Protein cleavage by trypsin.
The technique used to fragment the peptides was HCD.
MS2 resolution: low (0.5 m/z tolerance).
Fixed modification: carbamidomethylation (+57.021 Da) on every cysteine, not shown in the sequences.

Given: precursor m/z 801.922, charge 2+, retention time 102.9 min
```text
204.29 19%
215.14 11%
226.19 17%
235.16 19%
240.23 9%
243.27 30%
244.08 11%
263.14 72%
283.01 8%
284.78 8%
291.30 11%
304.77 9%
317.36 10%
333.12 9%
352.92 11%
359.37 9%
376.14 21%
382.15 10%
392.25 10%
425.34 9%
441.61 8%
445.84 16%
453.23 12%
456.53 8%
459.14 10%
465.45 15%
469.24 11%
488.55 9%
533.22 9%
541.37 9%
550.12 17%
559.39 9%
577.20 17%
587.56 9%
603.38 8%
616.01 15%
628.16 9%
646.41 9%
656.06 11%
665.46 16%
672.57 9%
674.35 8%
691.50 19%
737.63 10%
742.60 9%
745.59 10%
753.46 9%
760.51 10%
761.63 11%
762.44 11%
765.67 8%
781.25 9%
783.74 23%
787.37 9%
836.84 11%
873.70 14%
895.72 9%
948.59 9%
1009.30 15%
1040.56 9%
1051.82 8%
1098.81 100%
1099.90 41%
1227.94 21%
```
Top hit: DFIEPQQVSELLGK
Confidence: 99%
Modified residues: none
Elemental formula: C72H115N17O24
Calculated monoisotopic mass: 1601.8301 Da
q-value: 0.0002
Organism: Deinococcus radiodurans
Observed mass: 1601.829 Da
Identified fragments: {"y2+": 204.29, "a2+": 235.16, "b2+": 263.14, "y3+": 317.36, "b3+": 376.14, "y10++": 550.12, "y5+": 559.39, "y6+": 646.41, "y7+": 745.59, "y8+": 873.70, "y10+": 1098.81, "y10+ 13C": 1099.90, "y11+": 1227.94}